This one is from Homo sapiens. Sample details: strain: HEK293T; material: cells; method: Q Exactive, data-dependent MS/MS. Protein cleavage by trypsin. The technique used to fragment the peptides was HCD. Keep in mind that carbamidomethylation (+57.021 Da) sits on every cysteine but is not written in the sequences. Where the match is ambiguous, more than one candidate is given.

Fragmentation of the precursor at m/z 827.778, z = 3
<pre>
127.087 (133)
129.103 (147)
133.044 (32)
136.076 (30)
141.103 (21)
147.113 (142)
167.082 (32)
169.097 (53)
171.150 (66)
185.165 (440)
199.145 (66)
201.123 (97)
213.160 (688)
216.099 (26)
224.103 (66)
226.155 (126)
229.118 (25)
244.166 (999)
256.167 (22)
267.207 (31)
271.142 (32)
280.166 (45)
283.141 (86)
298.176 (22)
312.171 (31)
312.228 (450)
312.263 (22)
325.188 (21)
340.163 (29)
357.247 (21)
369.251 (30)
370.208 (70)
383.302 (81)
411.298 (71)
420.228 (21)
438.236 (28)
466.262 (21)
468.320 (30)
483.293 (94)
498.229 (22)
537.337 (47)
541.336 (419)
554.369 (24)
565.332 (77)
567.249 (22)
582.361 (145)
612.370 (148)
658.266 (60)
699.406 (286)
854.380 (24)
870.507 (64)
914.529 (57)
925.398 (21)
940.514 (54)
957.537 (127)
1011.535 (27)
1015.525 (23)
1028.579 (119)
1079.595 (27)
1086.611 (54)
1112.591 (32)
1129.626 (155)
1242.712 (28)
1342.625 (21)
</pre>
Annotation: 147.113 [y1 +K] | 244.166 [y2 +P] | 357.247 [y3 +I] | 541.336 [y5 +PS] | 612.370 [y6 +A] | 699.406 [y7 +S] | 870.507 [y8 +K[+43.0058]] | 957.537 [y9 +S] | 1028.579 [y10 +A] | 1129.626 [y11 +T] | 1242.712 [y12 +L] | 213.160 [b2 +VI] | 312.228 [b3 +V] | 411.298 [b4 +V] | 468.320 [b5 +G] | 582.361 [b6 +N] | 1079.595 [b11] | 129.103 [y1-H2O] | 226.155 [y2-H2O] | 298.176 [y6-NH3 2+] | 940.514 [y9-NH3] | 1112.591 [y11-NH3] | 565.332 [b6-NH3] | 185.165 [a2] | 383.302 [a4] | 554.369 [a6] | 141.103 [internal-PA-CO] | 169.097 [internal-PA] | 171.150 [internal-VV-CO] | 199.145 [internal-VV] | 201.123 [internal-SI] | 216.099 [internal-NT] | 256.167 [internal-VVG] | 271.142 [internal-VGN] | 283.141 [internal-NPA] | 340.163 [internal-GNPA] | 369.251 [internal-IVVG] | 370.208 [internal-VVGN] | 498.229 [internal-PANTN] | 658.266 [internal-PANTNC] | 133.044 [imm(C(cam))]
Ranked matches:
* VIVVGNPANTNCLTASK[+43.0058]SAPSIPK [firm, 99%]
Theoretical neutral mass: 2480.3057 Da
Intensity explained: 86%
Bonds covered: 17 of 23
Protein: Malate dehydrogenase, cytoplasmic (MDH1, P40925)
Order not fixed by the main ion series: V1-I2, P7-N11, P20-S21